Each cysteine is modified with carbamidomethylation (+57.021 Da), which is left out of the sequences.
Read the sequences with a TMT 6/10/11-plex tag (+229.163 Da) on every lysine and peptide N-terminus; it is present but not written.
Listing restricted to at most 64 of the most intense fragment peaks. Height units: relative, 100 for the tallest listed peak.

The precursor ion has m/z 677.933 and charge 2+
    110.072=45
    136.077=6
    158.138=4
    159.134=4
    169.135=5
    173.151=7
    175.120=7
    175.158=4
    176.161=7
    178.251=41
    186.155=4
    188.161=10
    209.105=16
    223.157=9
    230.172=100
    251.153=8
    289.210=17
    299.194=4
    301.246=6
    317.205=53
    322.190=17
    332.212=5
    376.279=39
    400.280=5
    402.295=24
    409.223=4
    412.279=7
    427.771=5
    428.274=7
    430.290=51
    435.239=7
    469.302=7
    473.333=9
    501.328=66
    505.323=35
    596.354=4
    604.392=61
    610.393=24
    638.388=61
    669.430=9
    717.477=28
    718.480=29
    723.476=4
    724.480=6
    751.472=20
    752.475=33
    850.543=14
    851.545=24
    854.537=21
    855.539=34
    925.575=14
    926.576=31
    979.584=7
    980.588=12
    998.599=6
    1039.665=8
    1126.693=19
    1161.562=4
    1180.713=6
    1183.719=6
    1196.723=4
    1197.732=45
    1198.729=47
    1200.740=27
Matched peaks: 110.072 [Imm-H], 209.105 [int. AH], 223.157 [int. HI-28], 230.172 [whole tag], 251.153 [int. HI], 289.210 [a1], 317.205 [b1], 322.190 [int. IAH], 376.279 [y1], 402.295 [a2], 412.279 [b2-18], 427.771 [y5^2+], 430.290 [b2], 473.333 [a3], 501.328 [b3], 505.323 [y2], 604.392 [y3], 610.393 [a4], 638.388 [b4], 717.477 [y4], 723.476 [a5], 751.472 [b5], 850.543 [b6], 854.537 [y5], 925.575 [y6], 979.584 [b7]
Assignment: SIAHIVEK
Probability correct: 99%
Could also be: none close
Modified residues: only the fixed ones
Chemical formula: C56[13C]8H109N13[15N]2O16
Theoretical neutral mass: 1353.8386 Da
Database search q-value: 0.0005
From protein: Signal transduction histidine kinase regulating citrate/malate metabolism (Dhaf_2424, B8FU38)
Protein's organism: Desulfitobacterium hafniense
Precursor neutral mass: 1353.851 Da

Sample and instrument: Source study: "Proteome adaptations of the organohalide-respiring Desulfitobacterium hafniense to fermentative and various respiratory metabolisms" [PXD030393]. Sampled organism(s): Desulfitobacterium hafniense DCB-2. The sample: strain: DCB-2; material: cells; extract: OFF-Gel peptide fraction; fraction: 09. Digestion of the proteins employed trypsin. Which instrument and fragmentation? Orbitrap Fusion Lumos and HCD.